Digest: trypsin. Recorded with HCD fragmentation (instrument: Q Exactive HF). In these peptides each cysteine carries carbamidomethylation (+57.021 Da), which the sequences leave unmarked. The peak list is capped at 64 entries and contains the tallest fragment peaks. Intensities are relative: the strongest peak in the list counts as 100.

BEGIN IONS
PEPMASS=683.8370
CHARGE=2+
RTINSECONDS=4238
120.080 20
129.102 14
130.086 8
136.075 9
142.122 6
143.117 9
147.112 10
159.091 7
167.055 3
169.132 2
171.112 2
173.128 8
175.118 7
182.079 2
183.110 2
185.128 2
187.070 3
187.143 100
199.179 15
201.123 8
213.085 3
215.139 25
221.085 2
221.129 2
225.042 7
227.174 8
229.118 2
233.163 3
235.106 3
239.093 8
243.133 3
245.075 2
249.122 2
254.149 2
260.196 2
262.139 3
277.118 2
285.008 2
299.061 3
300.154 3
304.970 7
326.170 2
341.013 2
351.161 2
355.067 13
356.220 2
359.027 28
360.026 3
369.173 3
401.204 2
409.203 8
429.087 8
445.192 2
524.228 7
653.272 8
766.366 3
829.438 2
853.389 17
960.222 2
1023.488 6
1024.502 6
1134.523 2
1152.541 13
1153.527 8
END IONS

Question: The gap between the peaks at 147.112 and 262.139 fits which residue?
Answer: Peak-to-peak difference 115.027; matches aspartate (D), residue mass 115.027.

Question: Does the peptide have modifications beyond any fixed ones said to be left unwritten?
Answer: No.

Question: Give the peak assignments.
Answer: 147.112 is y1 +K, 262.139 is y2 +D, 409.203 is y3 +F, 524.228 is y4 +D, 653.272 is y5 +E, 766.366 is y6 +L, 853.389 is y7 +S, 1023.488 is y9 +GI, 1152.541 is y10 +E, 215.139 is b2 +TI, 401.204 is b4 +EG, 129.102 is y1-H2O, 130.086 is y1-NH3, 1134.523 is y10-H2O, 326.170 is b3-H2O, 187.143 is a2, 143.117 is internal GI-CO, 171.112 is internal GI, 173.128 is internal IS-CO, 183.110 is internal IS-H2O, 187.070 is internal EG, 201.123 is internal IS, 243.133 is internal IE, 245.075 is internal ED, 300.154 is internal IEG, 445.192 is internal SLED, 120.080 is F immonium

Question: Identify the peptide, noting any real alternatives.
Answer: TIEGISLEDFDK
Match confidence: almost certain, 99%
Other candidates: none in contention

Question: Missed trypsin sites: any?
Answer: The peptide contains none.

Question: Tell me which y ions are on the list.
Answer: y1, y2, y3, y4, y5, y6, y7, y9 and y10.

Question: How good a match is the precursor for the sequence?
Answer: The calculated m/z is 683.8405, so the error is -5.1 ppm.

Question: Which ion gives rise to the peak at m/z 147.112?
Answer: The peak at m/z 147.112 is assigned to y1, which represents the last residue (K), charge 1+.